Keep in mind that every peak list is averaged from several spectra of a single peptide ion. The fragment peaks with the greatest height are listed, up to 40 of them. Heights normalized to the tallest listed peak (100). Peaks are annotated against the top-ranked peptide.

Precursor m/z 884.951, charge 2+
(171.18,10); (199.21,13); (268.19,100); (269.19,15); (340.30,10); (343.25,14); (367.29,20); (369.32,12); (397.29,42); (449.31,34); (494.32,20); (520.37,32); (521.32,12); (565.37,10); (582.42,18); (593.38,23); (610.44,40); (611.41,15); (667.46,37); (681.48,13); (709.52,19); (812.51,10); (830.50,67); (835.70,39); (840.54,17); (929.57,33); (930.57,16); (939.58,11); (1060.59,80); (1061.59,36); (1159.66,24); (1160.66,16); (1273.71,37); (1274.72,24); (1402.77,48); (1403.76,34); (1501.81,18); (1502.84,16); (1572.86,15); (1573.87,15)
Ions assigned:
  268.19 b3+
  1060.59 y9+
  830.50 y7+
  1402.77 y12+
  610.44 b6+
  835.70 y15++
  667.46 y6+
  1273.71 y11+
  1061.59 y9+ M+1
  449.31 y4+
  1403.76 y12+ M+1
  929.57 y8+
  520.37 y5+
  1274.72 y11+ M+1
  1159.66 y10+
  593.38 b6-NH3+
  367.29 b4+
  709.52 b7+
  1501.81 y13+
  582.42 a6+
  840.54 b8+
  1502.84 y13+ M+1
  1160.66 y10+ M+1
  930.57 y8+ M+1
  1572.86 y14+
  1573.87 y14+ M+1
  611.41 b6+ M+1
  681.48 a7+
  521.32 y5+ M+1
  939.58 b9+
  812.51 y7-H2O+ or a8+
First choice: VPAVENVMVYFATSNK - 99%
Modified residues: none; Intensity explained: 86%; Bond coverage: 12 of 15; Order not shown by the fragments: T13-K16

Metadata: The material is from Zea mays. Fragmentation method: HCD. Expect fragment mass errors of up to 0.5 m/z.